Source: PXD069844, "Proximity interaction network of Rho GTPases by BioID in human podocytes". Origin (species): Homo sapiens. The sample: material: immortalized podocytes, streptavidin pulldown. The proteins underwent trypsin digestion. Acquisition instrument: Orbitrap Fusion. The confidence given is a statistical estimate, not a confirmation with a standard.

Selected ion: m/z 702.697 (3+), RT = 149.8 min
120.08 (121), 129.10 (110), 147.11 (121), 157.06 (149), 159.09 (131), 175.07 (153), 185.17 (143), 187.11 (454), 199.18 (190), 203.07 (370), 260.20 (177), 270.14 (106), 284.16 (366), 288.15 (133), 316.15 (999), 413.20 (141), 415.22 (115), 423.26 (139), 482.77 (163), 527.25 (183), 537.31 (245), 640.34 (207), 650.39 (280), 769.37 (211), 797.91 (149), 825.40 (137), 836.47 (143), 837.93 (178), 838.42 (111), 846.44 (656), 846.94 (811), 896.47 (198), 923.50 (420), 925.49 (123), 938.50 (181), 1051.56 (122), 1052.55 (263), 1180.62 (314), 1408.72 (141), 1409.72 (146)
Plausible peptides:
1. SDLVPK[+58.0055]ENLESWLNYLK [75%]
Precursor neutral mass: 2105.069 Da
Matched peaks: 129.10 y1-H2O | 147.11 y1 | 159.09 imm(W) | 175.07 a2 | 203.07 b2 | 260.20 y2 | 284.16 int. PK[+58.0055] | 288.15 a3 | 316.15 b3 | 413.20 int. PK[+58.0055]E | 415.22 b4 | 423.26 y3 | 527.25 int. PK[+58.0055]EN | 537.31 y4 | 640.34 y10++ | 650.39 y5 | 769.37 int. PK[+58.0055]ENLE | 797.91 y12++ | 836.47 y6 | 837.93 y13-NH3++ | 846.44 y13++ | 846.94 y13++ isotope | 923.50 y7 | 1052.55 y8 | 1408.72 y11 | 1409.72 y11 isotope